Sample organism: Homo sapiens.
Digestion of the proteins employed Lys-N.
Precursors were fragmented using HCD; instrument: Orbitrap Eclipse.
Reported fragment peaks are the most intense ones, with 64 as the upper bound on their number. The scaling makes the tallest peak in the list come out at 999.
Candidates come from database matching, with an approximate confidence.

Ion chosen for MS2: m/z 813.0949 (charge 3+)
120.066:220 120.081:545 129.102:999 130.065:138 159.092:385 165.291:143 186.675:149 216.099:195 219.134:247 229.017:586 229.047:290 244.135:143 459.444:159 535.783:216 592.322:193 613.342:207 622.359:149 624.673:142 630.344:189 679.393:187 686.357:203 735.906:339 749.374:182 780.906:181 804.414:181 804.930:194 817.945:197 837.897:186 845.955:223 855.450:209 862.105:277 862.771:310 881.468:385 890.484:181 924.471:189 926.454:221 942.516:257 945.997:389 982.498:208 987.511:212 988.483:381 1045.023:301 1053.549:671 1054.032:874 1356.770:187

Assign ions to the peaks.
{"y1": 120.066, "y2": 219.134, "y8": 804.414, "b2^2": 129.102, "b5": 630.344, "b8": 942.516, "b12": 1356.770, "b13^2": 735.906, "b15^2": 845.955, "b16^2": 881.468, "b17^2": 945.997, "b19^2": 1053.549, "b11-18^2": 613.342, "b18-18^2": 987.511, "b19-17^2": 1045.023}

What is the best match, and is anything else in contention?
KKNQMQIASTLLNYGAETNIVT [firm]

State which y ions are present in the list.
y1, y2 and y8.

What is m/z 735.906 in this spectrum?
The ion at m/z 735.906 is b13^2, corresponding to the first 13 residues (KKNQMQIASTLLN), charge 2+.

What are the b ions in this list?
b2, b5, b8, b12, b13, b15, b16, b17 and b19.